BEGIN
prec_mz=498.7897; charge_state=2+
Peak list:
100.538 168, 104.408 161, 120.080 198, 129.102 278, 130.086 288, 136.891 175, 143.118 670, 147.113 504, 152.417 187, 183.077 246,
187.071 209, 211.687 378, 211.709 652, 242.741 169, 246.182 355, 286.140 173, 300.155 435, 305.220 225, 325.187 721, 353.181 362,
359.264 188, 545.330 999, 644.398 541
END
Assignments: 147.113 (y1 +K) | 246.182 (y2 +V) | 359.264 (y3 +L) | 545.330 (y5 +GE) | 644.398 (y6 +V) | 183.077 (b2 +(-17.03)-QA) | 353.181 (b4 +GL) | 129.102 (y1-H2O) | 130.086 (y1-NH3) | 325.187 (a4) | 187.071 (GE internal) | 286.140 (VGE internal) | 300.155 (GEL internal)
Assignment: (-17.03)-QAGLVGELVK
Estimated confidence: 0.99
Runners-up: none found
Modifications: cyclisation to pyroglutamate on the N-terminus
Chemical formula: C45H77N11O14
Monoisotopic mass: 995.5651 Da
Species: Cupriavidus necator
Neutral mass: 995.565 Da
Order taken from the database: Q1-A2, G3-L4, G6-E7

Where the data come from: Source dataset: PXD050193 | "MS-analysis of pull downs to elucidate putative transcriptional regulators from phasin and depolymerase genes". Sample from Cupriavidus necator H16. Conditions of this sample: strain: Re2058/pCB113 (derived from H16); material: promoter pull-down eluate from crude protein extract; medium: mineral salts medium with canola oil and urea; treatment: promoter DNA pull-down. enzyme=trypsin. Spectra were acquired on Q Exactive HF. The software merged each recognised isotope cluster into one peak at charge 1.